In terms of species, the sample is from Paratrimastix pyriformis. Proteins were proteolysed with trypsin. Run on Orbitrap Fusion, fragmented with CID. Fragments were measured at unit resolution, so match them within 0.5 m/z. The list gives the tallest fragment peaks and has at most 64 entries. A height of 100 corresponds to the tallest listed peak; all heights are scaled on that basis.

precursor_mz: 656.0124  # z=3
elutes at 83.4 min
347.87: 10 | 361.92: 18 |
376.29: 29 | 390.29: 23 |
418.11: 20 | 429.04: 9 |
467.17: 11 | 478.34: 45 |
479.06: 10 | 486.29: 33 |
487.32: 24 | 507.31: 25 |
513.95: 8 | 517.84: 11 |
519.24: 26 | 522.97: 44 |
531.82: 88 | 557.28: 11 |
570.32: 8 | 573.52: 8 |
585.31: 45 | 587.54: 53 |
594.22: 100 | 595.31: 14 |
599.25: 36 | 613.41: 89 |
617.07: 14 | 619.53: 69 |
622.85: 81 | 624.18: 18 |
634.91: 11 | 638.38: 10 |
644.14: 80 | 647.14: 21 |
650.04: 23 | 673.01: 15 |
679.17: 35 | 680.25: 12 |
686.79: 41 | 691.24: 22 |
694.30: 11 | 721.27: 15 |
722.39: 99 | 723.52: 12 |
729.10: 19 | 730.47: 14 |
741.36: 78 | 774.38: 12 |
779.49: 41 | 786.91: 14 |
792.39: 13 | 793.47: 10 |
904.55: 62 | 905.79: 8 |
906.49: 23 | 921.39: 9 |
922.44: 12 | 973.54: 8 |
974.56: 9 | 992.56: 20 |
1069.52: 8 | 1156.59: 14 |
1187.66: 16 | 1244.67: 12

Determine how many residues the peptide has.
Length: 14 residues.

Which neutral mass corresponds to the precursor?
1965.015 Da, found by subtracting 1.00728 from the m/z and multiplying the difference by 3.

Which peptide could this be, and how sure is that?
[TMT6plex]-AGQVHGPGEYFSMK[TMT6plex]
Posterior probability: 0.99

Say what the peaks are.
361.92 -> b5^2+ | 376.29 -> y1 | 390.29 -> b6^2+ | 467.17 -> b8^2+ | 486.29 -> b3 | 507.31 -> y2 | 522.97 -> b9-H2O^2+ | 531.82 -> b9^2+ | 585.31 -> b4 | 594.22 -> y8^2+ or y3 | 613.41 -> b10^2+ | 622.85 -> y9^2+ | 650.04 -> prec-H2O^3+ | 686.79 -> b11^2+ | 691.24 -> y10^2+ | 722.39 -> b5 | 723.52 -> b5 iso1 | 730.47 -> b12^2+ | 741.36 -> y4 | 779.49 -> b6 | 786.91 -> b13-H2O^2+ | 904.55 -> y5 | 1187.66 -> y8 | 1244.67 -> y9

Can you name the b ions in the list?
b3, b4, b5, b6, b8, b9, b10, b11 and b12.

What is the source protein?
RING-type domain-containing protein (PAPYR_2627, A0ABQ8UUW8), residues 1693 to 1706.